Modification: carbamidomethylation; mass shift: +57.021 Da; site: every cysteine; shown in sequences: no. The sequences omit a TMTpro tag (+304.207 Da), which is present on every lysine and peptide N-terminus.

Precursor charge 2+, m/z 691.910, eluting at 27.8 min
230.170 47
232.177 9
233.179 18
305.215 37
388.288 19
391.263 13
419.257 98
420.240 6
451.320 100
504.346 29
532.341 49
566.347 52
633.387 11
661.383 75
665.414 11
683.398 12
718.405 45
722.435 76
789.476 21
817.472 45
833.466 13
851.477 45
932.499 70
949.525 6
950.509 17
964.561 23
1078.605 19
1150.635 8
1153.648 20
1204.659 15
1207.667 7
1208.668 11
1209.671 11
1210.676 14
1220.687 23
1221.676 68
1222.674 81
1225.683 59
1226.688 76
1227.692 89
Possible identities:
1) NIEGVDK: secure, 99%
Modified residues: only the fixed ones
Intensity explained: 57%
Bond coverage: 6 of 6
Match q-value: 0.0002
Species: Homo sapiens
Fragment ions:
- 451.320: y(1)+
- 419.257: b(1)+
- 722.435: y(4)+
- 661.383: b(3)+
- 932.499: b(6)+
- 566.347: y(2)+
- 532.341: b(2)+
- 718.405: b(4)+
- 851.477: y(5)+
- 817.472: b(5)+
- 305.215: tag ion
- 504.346: a(2)+
- 964.561: y(6)+
- 789.476: a(5)+
- 391.263: a(1)+
- 833.466: y(5)-H2O+
- 683.398: parent-NH3++
- 633.387: a(3)+
- 665.414: y(3)+

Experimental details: Organism(s): Homo sapiens. Digestion of the proteins employed trypsin. Precursor fragmentation: HCD.